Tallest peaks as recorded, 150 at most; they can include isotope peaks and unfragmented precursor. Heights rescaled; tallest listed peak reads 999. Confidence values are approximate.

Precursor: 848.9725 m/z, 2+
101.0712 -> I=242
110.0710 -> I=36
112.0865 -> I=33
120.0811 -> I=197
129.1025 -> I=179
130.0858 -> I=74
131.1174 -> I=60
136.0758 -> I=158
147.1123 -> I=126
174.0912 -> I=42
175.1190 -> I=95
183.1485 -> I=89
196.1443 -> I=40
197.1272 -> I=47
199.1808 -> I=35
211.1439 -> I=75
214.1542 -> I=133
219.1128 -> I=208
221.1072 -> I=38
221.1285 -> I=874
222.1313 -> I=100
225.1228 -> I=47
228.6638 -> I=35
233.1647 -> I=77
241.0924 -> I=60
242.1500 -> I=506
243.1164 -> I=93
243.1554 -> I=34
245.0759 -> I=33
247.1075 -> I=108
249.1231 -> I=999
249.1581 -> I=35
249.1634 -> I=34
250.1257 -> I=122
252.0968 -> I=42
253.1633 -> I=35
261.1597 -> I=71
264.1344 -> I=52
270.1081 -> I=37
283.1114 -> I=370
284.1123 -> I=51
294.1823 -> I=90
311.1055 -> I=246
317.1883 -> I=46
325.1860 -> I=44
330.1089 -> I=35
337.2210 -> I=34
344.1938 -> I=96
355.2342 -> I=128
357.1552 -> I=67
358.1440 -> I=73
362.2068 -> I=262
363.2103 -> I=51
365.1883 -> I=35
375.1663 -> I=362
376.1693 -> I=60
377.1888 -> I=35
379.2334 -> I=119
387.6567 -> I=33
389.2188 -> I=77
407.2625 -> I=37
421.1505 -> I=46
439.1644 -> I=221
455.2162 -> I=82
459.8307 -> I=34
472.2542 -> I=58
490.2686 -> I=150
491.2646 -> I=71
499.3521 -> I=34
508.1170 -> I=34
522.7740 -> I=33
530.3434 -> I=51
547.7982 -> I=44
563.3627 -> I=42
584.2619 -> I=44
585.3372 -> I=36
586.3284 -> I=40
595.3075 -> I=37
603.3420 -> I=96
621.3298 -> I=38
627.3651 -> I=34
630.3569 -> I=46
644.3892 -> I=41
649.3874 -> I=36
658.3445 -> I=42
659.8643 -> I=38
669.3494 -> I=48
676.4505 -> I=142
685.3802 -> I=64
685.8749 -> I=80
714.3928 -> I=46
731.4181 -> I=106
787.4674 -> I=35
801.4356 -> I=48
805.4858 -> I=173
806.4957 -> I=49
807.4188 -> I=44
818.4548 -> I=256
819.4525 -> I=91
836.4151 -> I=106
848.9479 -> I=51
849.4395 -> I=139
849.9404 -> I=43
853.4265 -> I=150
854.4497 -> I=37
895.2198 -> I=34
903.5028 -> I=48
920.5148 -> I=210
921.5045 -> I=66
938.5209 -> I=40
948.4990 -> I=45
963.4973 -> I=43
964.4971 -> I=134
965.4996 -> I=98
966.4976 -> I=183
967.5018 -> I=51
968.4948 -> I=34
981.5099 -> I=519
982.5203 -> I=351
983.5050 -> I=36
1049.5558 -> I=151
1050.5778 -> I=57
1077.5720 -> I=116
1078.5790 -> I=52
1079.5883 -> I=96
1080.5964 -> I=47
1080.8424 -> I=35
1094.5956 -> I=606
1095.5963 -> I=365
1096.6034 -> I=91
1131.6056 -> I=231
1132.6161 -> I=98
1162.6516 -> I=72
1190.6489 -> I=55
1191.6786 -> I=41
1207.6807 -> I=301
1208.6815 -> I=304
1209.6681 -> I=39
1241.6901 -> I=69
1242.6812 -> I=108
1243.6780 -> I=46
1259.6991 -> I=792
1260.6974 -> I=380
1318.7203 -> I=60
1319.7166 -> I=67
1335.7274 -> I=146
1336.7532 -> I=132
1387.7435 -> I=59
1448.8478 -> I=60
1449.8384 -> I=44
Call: TFLQIIYSSNRNIK (very strong)
PTMs: none | Theoretical neutral mass: 1695.9308 Da | Precursor neutral mass: 1695.930 Da | Residues the ladder does not order: T1-F2, R11-I13
Fragment assignments:
* 101.0712 = imm(Q)
* 112.0865 = imm(R-NH3)
* 120.0811 = imm(F)
* 129.1025 = y1-H2O+
* 130.0858 = y1-NH3+
* 136.0758 = imm(Y)
* 147.1123 = y1+
* 214.1542 = int(LQ-CO)
* 221.1285 = a2+
* 222.1313 = a2+ M+1
* 233.1647 = int(FL-CO)
* 242.1500 = int(LQ)
* 243.1554 = int(LQ) M+1
* 249.1231 = b2+
* 250.1257 = b2+ M+1
* 261.1597 = int(FL)
* 344.1938 = b3-H2O+
* 355.2342 = int(LQI)
* 362.2068 = b3+
* 363.2103 = b3+ M+1
* 389.2188 = int(FLQ)
* 472.2542 = b4-H2O+
* 490.2686 = b4+
* 491.2646 = y8++
* 530.3434 = y4+
* 547.7982 = y9++
* 585.3372 = b5-H2O+
* 586.3284 = b5-NH3+
* 603.3420 = b5+
* 627.3651 = y5-NH3+
* 644.3892 = y5+
* 659.8643 = y11-NH3++
* 714.3928 = y6-NH3+
* 731.4181 = y6+
* 801.4356 = y7-NH3+
* 818.4548 = y7+
* 819.4525 = y7+ M+1
* 963.4973 = y8-H2O+
* 964.4971 = y8-NH3+
* 965.4996 = y8-NH3+ M+1
* 981.5099 = y8+
* 982.5203 = y8+ M+1
* 1077.5720 = y9-NH3+
* 1078.5790 = y9-NH3+ M+1
* 1094.5956 = y9+
* 1095.5963 = y9+ M+1
* 1096.6034 = y9+ M+2
* 1190.6489 = y10-NH3+
* 1207.6807 = y10+
* 1208.6815 = y10+ M+1
* 1318.7203 = y11-NH3+
* 1319.7166 = y11-NH3+ M+1
* 1335.7274 = y11+
* 1448.8478 = y12+

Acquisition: Experimental condition: run type: standard. Fragmentation type: HCD. Material: synthetic peptides.